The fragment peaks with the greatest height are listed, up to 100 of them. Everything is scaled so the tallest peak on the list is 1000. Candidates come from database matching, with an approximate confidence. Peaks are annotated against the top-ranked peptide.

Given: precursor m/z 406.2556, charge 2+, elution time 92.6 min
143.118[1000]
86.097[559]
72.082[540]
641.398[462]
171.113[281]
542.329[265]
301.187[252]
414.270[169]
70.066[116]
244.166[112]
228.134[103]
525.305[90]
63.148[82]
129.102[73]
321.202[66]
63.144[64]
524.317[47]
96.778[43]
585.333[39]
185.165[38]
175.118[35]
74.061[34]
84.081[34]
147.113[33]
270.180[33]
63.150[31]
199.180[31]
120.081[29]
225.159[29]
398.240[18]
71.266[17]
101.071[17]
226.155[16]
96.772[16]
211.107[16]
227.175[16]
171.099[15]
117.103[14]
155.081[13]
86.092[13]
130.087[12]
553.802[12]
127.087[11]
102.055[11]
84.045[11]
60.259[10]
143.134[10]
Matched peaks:
a2: 143.118
Imm-L/I: 86.097
Imm-V: 72.082
y6: 641.398
b2: 171.113
y5: 542.329
y3: 301.187
y4: 414.270
Imm-P: 70.066
y2: 244.166
int. VQ: 228.134
y5-NH3: 525.305
y1-H2O: 129.102
y6 2+: 321.202
Imm-K-NH3: 84.081
y1: 147.113
b3: 270.180
b4: 398.240
Imm-Q: 101.071
y2-H2O: 226.155
int. GP: 155.081
y1-NH3: 130.087
int. GP-CO: 127.087
Imm-Q-NH3: 84.045
Leading candidate: GLVQLGPK [confident, 99%]
PTMs: none | Elemental formula: C37H66N10O10 | Share of listed intensity explained: 87% | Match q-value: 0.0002 | Residues the ladder does not order: G1-L2

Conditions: Protein cleavage by trypsin. Acquired on Q Exactive with HCD.